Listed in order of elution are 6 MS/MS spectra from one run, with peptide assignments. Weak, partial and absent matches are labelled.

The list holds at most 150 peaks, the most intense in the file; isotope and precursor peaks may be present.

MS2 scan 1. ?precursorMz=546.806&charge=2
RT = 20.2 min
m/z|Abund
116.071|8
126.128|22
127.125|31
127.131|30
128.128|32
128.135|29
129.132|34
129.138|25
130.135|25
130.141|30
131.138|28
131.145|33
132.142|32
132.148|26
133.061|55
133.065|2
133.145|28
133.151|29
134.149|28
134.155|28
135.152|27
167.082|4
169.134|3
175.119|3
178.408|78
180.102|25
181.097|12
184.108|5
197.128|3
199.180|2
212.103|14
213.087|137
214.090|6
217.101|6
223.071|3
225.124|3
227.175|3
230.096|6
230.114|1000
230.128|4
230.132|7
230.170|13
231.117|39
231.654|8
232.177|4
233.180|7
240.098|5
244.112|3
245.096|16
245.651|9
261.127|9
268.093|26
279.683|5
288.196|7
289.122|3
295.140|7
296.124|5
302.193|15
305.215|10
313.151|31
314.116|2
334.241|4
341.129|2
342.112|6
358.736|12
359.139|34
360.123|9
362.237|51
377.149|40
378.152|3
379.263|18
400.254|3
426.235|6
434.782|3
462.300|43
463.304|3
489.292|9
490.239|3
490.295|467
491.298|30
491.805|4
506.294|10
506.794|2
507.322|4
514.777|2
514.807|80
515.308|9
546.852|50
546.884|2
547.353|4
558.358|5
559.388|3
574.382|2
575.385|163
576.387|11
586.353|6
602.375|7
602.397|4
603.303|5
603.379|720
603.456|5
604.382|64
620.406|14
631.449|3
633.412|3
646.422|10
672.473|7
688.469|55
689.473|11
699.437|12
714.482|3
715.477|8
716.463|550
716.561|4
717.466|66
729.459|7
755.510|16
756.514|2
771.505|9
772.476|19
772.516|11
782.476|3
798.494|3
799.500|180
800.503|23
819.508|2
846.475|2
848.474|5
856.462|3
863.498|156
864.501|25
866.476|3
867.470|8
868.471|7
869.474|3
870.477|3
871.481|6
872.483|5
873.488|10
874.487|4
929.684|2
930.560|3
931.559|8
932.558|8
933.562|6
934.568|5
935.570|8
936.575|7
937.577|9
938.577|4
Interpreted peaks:
126.128 → reporter
127.125 → reporter
127.131 → reporter
128.128 → reporter
128.135 → reporter
129.132 → reporter
129.138 → reporter
130.135 → reporter
130.141 → reporter
131.138 → reporter
131.145 → reporter
132.142 → reporter
132.148 → reporter
133.145 → reporter
133.151 → reporter
134.149 → reporter
134.155 → reporter
135.152 → reporter
199.180 → internal-IL-CO
212.103 → y2-H2O
213.087 → y2-NH3
214.090 → y2-NH3 isotope
217.101 → internal-M[Oxidation]P-CO
227.175 → internal-IL
230.114 → y2
245.096 → internal-M[Oxidation]P
261.127 → internal-LM[Oxidation]
305.215 → whole tag
313.151 → y3-CH4SO
334.241 → a1
359.139 → y3-H2O
360.123 → y3-NH3
362.237 → b1
377.149 → y3
378.152 → y3 isotope
426.235 → y4-CH4SO
462.300 → a2
463.304 → a2 isotope
490.295 → b2
491.298 → b2 isotope
514.807 → p-CH4SO++
515.308 → p-CH4SO++ isotope
575.385 → a3
576.387 → a3 isotope
586.353 → b3-NH3
603.379 → b3
604.382 → b3 isotope
688.469 → a4
689.473 → a4 isotope
699.437 → b4-NH3
716.463 → b4
717.466 → b4 isotope
799.500 → b5-CH4SO
800.503 → b5-CH4SO isotope
846.475 → b5-NH3
863.498 → b5
864.501 → b5 isotope
Peptide matches:
1. [TMTpro]-GQILM[Oxidation]PN	almost certain, 98%
Calculated mass: 1091.5970 Da
Share of listed intensity explained: 85%
Peptide ends: one end was not made by the enzyme

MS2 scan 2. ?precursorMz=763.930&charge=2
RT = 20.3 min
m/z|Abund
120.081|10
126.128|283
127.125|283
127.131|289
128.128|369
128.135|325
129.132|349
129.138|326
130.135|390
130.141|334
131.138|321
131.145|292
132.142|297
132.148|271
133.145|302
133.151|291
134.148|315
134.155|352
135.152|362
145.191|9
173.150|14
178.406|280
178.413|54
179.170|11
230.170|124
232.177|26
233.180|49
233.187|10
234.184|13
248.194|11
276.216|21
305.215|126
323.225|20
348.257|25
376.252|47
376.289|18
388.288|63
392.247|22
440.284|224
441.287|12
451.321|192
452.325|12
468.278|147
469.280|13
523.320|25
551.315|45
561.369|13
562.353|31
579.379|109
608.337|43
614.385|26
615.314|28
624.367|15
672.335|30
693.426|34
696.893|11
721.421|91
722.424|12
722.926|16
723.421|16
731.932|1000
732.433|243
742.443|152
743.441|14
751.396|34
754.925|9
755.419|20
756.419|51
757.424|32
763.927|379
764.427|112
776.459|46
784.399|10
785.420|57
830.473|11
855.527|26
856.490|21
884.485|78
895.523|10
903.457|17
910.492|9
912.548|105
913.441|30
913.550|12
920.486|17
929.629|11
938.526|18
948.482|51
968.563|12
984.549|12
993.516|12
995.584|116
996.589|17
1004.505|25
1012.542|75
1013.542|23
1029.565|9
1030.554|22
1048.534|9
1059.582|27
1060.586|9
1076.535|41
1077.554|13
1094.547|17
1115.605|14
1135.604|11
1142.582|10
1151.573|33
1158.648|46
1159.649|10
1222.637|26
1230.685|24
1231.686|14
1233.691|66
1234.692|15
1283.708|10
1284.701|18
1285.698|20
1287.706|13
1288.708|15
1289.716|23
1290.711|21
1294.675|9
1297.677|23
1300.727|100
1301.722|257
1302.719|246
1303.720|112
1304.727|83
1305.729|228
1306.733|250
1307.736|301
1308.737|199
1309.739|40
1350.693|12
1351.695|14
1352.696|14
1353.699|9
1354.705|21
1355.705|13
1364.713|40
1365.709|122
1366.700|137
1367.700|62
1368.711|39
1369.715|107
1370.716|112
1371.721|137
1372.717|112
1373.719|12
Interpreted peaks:
126.128 → reporter
127.125 → reporter
127.131 → reporter
128.128 → reporter
128.135 → reporter
129.132 → reporter
129.138 → reporter
130.135 → reporter
130.141 → reporter
131.138 → reporter
131.145 → reporter
132.142 → reporter
132.148 → reporter
133.145 → reporter
133.151 → reporter
134.148 → reporter
134.155 → reporter
135.152 → reporter
305.215 → whole tag
440.284 → a1
441.287 → a1 isotope
451.321 → y1
452.325 → y1 isotope
468.278 → b1
469.280 → b1 isotope
551.315 → b2-CH4SO
561.369 → y2-H2O
562.353 → y2-NH3
579.379 → y2
608.337 → b3-CH4SO
615.314 → b2
672.335 → b3
721.421 → b4-CH4SO
722.424 → b4-CH4SO isotope
731.932 → p-CH4SO++
732.433 → p-CH4SO++ isotope
742.443 → y3
743.441 → y3 isotope
754.925 → p-H2O++
755.419 → p-NH3++
757.424 → a4
763.927 → p++
764.427 → p++ isotope
785.420 → b4
855.527 → y4
884.485 → b5-CH4SO
895.523 → y5-NH3
912.548 → y5
913.550 → y5 isotope
920.486 → a5
948.482 → b5
995.584 → y6-CH4SO
996.589 → y6-CH4SO isotope
1012.542 → b6-CH4SO
1013.542 → b6-CH4SO isotope
1059.582 → y6
1060.586 → y6 isotope
1076.535 → b6
Peptide matches:
1. [TMTpro]-YM[Oxidation]GLYQK[TMTpro]	almost certain, 99%
Calculated mass: 1525.8460 Da
Share of listed intensity explained: 68%
Peptide ends: one end was not made by the enzyme

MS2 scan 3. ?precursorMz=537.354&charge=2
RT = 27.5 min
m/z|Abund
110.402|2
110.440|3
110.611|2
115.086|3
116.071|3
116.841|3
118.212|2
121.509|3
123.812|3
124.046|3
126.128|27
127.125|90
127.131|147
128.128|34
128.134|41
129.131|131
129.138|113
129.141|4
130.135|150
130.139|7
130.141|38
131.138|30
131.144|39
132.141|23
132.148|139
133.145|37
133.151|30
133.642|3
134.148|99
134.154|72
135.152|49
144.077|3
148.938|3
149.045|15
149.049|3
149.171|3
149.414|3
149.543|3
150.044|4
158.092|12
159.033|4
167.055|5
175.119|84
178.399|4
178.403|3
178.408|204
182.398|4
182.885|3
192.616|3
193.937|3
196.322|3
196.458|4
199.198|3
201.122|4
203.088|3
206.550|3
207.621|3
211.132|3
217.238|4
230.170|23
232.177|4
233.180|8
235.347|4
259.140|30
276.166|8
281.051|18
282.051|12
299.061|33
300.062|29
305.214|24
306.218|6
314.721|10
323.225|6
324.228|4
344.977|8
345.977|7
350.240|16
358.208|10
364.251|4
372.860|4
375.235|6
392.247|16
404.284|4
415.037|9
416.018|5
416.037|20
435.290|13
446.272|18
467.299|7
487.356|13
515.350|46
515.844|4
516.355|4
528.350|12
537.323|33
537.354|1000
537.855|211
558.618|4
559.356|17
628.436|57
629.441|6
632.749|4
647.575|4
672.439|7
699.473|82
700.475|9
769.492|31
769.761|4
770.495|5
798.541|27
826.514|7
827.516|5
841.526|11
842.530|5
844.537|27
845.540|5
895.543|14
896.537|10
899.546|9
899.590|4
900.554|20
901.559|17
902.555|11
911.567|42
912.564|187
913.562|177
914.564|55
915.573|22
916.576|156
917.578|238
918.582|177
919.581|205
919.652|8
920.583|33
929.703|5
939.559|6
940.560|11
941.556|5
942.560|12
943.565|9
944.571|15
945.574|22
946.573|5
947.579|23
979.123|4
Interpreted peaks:
126.128 → reporter
127.125 → reporter
127.131 → reporter
128.128 → reporter
128.134 → reporter
129.131 → reporter
129.138 → reporter
129.141 → reporter
130.135 → reporter
130.139 → reporter
130.141 → reporter
131.138 → reporter
131.144 → reporter
132.141 → reporter
132.148 → reporter
133.145 → reporter
133.151 → reporter
134.148 → reporter
134.154 → reporter
135.152 → reporter
158.092 → y1-NH3
175.119 → y1
259.140 → y2-NH3
276.166 → y2
305.214 → whole tag
306.218 → whole tag isotope
358.208 → y3-NH3
375.235 → y3
446.272 → y4
487.356 → a2
515.350 → b2
516.355 → b2 isotope
528.350 → p-H2O++
537.354 → p++
537.855 → p++ isotope
559.356 → y5
628.436 → b3
629.441 → b3 isotope
672.439 → y6
699.473 → b4
700.475 → b4 isotope
798.541 → b5
899.590 → b6
Peptide matches:
1. [TMTpro]-PIIAVTR	almost certain, 99%
Calculated mass: 1072.6929 Da
Share of listed intensity explained: 57%
Peptide ends: one end was not made by the enzyme

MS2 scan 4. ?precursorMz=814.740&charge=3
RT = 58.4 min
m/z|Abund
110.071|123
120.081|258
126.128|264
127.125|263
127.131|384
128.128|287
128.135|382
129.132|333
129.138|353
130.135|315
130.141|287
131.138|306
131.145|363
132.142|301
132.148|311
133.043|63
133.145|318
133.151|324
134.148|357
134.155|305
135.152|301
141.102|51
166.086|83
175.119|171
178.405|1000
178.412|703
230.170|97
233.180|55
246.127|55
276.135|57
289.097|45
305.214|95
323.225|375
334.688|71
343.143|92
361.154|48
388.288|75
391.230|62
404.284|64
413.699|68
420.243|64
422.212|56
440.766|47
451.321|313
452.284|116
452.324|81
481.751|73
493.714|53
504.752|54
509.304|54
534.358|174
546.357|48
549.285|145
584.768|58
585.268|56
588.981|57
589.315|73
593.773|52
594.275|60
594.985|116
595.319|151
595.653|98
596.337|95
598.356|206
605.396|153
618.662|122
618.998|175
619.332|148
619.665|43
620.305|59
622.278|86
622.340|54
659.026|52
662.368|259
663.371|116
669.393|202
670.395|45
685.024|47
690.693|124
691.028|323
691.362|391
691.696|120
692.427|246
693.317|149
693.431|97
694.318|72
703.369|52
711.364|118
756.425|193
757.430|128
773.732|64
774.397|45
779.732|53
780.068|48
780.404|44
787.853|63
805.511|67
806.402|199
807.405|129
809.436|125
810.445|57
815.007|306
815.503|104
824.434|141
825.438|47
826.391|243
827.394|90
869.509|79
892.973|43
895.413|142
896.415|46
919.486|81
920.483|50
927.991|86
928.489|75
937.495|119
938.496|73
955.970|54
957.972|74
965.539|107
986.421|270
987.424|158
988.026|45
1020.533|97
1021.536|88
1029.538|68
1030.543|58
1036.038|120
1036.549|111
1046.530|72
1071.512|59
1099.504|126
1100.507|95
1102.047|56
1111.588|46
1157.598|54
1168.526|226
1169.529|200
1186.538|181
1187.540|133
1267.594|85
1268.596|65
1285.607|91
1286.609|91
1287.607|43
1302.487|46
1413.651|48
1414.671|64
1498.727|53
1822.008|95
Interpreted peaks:
120.081 → imm F
126.128 → reporter
127.125 → reporter
127.131 → reporter
128.128 → reporter
128.135 → reporter
129.132 → reporter
129.138 → reporter
130.135 → reporter
130.141 → reporter
131.138 → reporter
131.145 → reporter
132.142 → reporter
132.148 → reporter
133.043 → imm C(cam)
133.145 → reporter
133.151 → reporter
134.148 → reporter
134.155 → reporter
135.152 → reporter
305.214 → whole tag
343.143 → internal-C[Carbamidomethyl]LS-H2O
361.154 → internal-C[Carbamidomethyl]LS
451.321 → y1
452.284 → b1
452.324 → y1 isotope
509.304 → b2
534.358 → y2-CH4SO
596.337 → b3
598.356 → y2
605.396 → y3-CH4SO
669.393 → y3
670.395 → y3 isotope
692.427 → y4-CH4SO
693.431 → y4-CH4SO isotope
711.364 → b4
756.425 → y4
757.430 → y4 isotope
805.511 → y5-CH4SO
826.391 → b5
827.394 → b5 isotope
869.509 → y5
965.539 → y6-CH4SO
986.421 → b6
987.424 → b6 isotope
1029.538 → y6
1030.543 → y6 isotope
1071.512 → a7
1099.504 → b7
1100.507 → b7 isotope
1157.598 → y7
1168.526 → b8-H2O
1169.529 → b8-H2O isotope
1186.538 → b8
1187.540 → b8 isotope
1267.594 → b9-H2O
1268.596 → b9-H2O isotope
1285.607 → b9
1286.609 → b9 isotope
1287.607 → b9 2nd isotope
Peptide matches:
1. [TMTpro]-FGSDDC[Carbamidomethyl]LSVQC[Carbamidomethyl]LSAM[Oxidation]K[TMTpro]	almost certain, 99%
Calculated mass: 2441.1886 Da
Share of listed intensity explained: 53%
Peptide ends: one end was not made by the enzyme

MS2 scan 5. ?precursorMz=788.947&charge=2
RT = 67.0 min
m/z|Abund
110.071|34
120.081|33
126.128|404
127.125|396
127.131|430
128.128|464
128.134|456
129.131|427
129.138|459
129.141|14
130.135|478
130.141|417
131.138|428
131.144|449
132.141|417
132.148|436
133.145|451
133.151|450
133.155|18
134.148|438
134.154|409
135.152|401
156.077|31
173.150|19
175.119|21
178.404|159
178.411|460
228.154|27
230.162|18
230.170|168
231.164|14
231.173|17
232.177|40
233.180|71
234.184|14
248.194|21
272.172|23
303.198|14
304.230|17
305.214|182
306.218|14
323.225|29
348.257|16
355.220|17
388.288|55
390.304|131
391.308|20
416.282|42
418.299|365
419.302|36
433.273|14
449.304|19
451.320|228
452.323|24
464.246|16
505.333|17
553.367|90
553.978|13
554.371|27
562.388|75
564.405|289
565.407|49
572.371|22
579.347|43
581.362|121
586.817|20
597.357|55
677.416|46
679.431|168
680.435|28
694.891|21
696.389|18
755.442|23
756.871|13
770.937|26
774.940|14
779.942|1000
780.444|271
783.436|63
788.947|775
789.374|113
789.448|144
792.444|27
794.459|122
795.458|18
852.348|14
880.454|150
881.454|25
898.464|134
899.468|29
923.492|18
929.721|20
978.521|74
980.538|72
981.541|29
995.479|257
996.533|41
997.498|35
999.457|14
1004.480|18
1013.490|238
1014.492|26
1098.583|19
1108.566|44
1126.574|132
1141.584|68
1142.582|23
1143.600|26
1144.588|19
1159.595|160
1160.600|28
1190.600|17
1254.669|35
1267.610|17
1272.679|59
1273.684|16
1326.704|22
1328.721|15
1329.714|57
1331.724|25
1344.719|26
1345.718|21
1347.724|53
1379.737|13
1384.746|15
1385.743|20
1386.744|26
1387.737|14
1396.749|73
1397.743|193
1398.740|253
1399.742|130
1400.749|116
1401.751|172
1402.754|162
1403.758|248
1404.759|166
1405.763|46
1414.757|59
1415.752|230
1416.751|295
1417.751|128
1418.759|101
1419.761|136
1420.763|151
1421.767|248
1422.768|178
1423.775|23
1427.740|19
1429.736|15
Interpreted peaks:
126.128 → reporter
127.125 → reporter
127.131 → reporter
128.128 → reporter
128.134 → reporter
129.131 → reporter
129.138 → reporter
129.141 → reporter
130.135 → reporter
130.141 → reporter
131.138 → reporter
131.144 → reporter
132.141 → reporter
132.148 → reporter
133.145 → reporter
133.151 → reporter
133.155 → reporter
134.148 → reporter
134.154 → reporter
135.152 → reporter
305.214 → whole tag
306.218 → whole tag isotope
390.304 → a1
391.308 → a1 isotope
418.299 → b1
419.302 → b1 isotope
451.320 → y1
452.323 → y1 isotope
553.367 → a2
554.371 → a2 isotope
564.405 → y2
565.407 → y2 isotope
581.362 → b2
679.431 → y3
680.435 → y3 isotope
755.442 → a3
779.942 → p-H2O++
780.444 → p-H2O++ isotope
783.436 → b3
788.947 → p++
789.448 → p++ isotope
794.459 → y4
795.458 → y4 isotope
880.454 → b4-H2O
881.454 → b4-H2O isotope
898.464 → b4
899.468 → b4 isotope
978.521 → y5-H2O
995.479 → b5-H2O
996.533 → y5
1013.490 → b5
1014.492 → b5 isotope
1098.583 → a6
1108.566 → b6-H2O
1126.574 → b6
1141.584 → y6-H2O
1142.582 → y6-H2O isotope
1159.595 → y6
1160.600 → y6 isotope
Peptide matches:
1. [TMTpro]-LYW[Oxidation]DDLK[TMTpro]	more likely than not, 75%

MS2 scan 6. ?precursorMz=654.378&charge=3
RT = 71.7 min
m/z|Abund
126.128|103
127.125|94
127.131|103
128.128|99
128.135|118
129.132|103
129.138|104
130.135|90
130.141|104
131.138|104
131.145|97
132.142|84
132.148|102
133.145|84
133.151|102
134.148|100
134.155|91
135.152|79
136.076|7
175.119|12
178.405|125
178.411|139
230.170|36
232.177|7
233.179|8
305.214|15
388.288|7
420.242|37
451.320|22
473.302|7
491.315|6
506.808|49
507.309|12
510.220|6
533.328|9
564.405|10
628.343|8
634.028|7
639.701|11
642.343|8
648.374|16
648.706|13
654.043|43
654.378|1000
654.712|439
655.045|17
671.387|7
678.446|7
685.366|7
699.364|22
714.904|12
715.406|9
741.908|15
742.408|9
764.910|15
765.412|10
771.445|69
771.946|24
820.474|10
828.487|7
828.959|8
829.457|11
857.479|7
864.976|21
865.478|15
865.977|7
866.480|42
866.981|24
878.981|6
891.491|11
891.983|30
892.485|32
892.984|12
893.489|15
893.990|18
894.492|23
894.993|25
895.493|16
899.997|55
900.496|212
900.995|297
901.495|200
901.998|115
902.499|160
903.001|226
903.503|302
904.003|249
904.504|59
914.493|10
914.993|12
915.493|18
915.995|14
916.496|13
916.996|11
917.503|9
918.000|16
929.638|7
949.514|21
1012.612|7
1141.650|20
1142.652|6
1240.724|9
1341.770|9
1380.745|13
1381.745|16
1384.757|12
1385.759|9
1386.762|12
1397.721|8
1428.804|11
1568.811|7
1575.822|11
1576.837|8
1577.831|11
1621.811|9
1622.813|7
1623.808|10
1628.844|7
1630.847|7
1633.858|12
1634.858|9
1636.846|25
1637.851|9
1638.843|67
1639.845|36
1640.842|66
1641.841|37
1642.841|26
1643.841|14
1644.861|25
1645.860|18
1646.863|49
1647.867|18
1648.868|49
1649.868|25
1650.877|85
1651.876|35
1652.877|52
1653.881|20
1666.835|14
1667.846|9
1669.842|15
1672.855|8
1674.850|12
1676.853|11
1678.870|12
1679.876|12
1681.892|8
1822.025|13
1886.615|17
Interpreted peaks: -
Peptide matches: no confident match

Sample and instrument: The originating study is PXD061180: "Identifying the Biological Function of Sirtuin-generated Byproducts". The sample is from Homo sapiens. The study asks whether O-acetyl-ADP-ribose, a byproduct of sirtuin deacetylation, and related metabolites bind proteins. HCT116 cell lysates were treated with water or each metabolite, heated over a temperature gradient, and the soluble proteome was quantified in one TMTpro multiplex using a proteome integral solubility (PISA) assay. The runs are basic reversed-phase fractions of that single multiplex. Conditions of this sample: strain: HCT116; material: cell lysate; extract: soluble fraction after 48-58 °C heat gradient; multiplexed treatments: water control, O-acetyl-ADP-ribose, ADP-ribose, nicotinamide, NAD, AMP (1 mM each). For digestion, trypsin was used. The instrument in this experiment was Orbitrap Fusion Lumos; ions were fragmented by HCD.